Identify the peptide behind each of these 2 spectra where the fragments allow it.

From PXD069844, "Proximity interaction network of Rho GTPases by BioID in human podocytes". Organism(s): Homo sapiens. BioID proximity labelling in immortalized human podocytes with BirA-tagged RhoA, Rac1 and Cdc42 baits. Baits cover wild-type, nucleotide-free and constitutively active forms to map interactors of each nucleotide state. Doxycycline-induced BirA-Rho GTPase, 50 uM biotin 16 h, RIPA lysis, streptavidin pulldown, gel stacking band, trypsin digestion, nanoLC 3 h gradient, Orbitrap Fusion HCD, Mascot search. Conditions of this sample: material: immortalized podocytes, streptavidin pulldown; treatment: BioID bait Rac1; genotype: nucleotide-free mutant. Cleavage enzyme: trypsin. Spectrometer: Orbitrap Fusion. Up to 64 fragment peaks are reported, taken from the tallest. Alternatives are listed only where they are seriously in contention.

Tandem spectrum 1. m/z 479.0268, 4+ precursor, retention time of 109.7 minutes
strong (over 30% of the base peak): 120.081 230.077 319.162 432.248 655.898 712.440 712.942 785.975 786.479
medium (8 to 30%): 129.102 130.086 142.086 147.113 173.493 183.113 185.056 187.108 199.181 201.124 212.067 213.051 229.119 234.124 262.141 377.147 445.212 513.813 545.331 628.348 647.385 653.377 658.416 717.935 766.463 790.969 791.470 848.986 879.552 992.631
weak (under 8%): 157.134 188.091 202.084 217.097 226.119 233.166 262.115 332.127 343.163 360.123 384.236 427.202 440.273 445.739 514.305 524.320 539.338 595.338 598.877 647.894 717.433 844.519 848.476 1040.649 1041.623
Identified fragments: 147.113 -> y1 +K | 262.141 -> y2 +D | 319.162 -> y3 +G | 432.248 -> y4 +I | 545.331 -> y5 +I | 658.416 -> y6 +L | 844.519 -> y7 +K(+58.01) | 1040.649 -> y9 +PV | 598.877 -> y10++ +R | 655.898 -> y11++ +N | 712.440 -> y12++ +I | 785.975 -> y13++ +F | 524.320 -> y13+++ | 229.119 -> b2 +LD | 343.163 -> b3 +N | 628.348 -> b10++ | 129.102 -> y1-H2O | 130.086 -> y1-NH3 | 647.385 -> y11-NH3++ | 201.124 -> a2 | 202.084 -> internal DN-CO | 230.077 -> internal DN | 377.147 -> internal DNF | 384.236 -> internal INR | 120.081 -> Imm-F | 712.942 -> y12++ 13C | 786.479 -> y13++ 13C
Possible sequences:
1) LDNFINRPVK(+58.01)LIIGDK | 75%

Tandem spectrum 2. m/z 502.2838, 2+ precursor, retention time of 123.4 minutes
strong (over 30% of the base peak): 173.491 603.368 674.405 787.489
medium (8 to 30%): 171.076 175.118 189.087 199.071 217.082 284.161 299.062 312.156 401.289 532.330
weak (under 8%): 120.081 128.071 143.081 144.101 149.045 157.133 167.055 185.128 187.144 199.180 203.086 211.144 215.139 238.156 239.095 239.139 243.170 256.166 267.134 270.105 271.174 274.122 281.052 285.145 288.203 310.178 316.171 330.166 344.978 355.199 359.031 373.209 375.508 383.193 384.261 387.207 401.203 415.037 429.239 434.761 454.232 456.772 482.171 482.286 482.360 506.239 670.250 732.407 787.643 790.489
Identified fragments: 175.118 -> y1 +R | 288.203 -> y2 +I | 401.289 -> y3 +L | 532.330 -> y4 +M | 603.368 -> y5 +A | 674.405 -> y6 +A | 787.489 -> y7 +L | 217.082 -> b2 +N(+0.98)T | 330.166 -> b3 +L | 401.203 -> b4 +A | 271.174 -> y2-NH3 | 384.261 -> y3-NH3 | 199.071 -> b2-H2O | 312.156 -> b3-H2O | 383.193 -> b4-H2O | 454.232 -> b5-H2O | 189.087 -> a2 | 373.209 -> a4 | 143.081 -> internal AA | 157.133 -> internal LA-CO | 185.128 -> internal LA | 187.144 -> internal TL-CO | 203.086 -> internal AM | 215.139 -> internal TL | 256.166 -> internal LAA | 274.122 -> internal AAM | 316.171 -> internal AML | 387.207 -> internal LAAM
Possible sequences:
1) N(+0.98)TLAAMLIR | 99%